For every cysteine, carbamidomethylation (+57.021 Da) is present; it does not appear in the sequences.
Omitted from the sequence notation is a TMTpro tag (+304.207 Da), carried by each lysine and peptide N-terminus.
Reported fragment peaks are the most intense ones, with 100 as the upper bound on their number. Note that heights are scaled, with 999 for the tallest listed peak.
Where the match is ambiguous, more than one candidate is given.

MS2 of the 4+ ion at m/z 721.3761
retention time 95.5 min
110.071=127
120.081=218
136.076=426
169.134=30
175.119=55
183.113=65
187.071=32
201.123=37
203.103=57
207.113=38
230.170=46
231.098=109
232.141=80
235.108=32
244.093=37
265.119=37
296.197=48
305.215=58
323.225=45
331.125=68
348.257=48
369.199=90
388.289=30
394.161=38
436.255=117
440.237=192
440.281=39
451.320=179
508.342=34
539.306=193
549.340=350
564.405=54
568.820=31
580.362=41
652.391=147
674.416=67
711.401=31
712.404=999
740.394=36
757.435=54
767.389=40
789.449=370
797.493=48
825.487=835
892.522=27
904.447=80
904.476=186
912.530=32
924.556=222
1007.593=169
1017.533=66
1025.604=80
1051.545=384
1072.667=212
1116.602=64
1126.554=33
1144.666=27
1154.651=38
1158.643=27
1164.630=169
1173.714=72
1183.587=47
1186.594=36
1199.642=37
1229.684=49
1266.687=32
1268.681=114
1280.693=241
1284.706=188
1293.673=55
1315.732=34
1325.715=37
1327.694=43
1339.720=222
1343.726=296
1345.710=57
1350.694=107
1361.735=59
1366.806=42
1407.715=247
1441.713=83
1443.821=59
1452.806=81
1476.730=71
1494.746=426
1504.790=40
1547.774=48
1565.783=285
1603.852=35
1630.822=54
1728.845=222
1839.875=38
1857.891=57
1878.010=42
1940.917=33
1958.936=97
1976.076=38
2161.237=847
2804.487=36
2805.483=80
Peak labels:
712.404 b3
825.487 b4
136.076 immonium Y
1494.746 y14
1051.545 y9
789.449 y7
549.340 b2
1565.783 y15
1407.715 y13
1728.845 y16
924.556 b5
120.081 immonium F
539.306 y5
440.237 y4
904.476 y8
1164.630 y10
1007.593 b6-H2O
652.391 y6
110.071 immonium H
436.255 b1
231.098 internal TE
1350.694 y12
1958.936 y18
369.199 y3
1025.604 b6
232.141 y2
1476.730 y14-H2O
331.125 internal SGGE
183.113 internal VT-H2O
305.215 tag ion
203.103 internal TE-CO
1857.891 y17
175.119 y1
1293.673 y11
1547.774 y15-H2O
797.493 a4
207.113 internal YA-CO
394.161 internal TEY
1154.651 b7
1839.875 y17-H2O
244.093 internal GGE
201.123 internal VT
1940.917 y18-H2O
235.108 internal YA
187.071 internal GE
Candidate sequences:
1. MIYLVTEYASGGEIFDHLVAHGR: very high
Monoisotopic mass: 2881.4757 Da
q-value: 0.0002
Protein: Serine/threonine-protein kinase SIK3 (Sik3, M0RD40)
Neutral mass: 2881.475 Da
Order not shown by the fragments: none

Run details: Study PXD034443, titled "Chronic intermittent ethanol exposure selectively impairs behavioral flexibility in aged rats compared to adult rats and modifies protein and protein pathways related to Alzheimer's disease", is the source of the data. The analysed material came from Rattus norvegicus. Conditions of this sample: material: hippocampus; time: aged (70 weeks old at start); tmt mix: ethanol gavage and water gavage rats; fraction: 12. For digestion, trypsin was used. The instrument used was Q Exactive HF.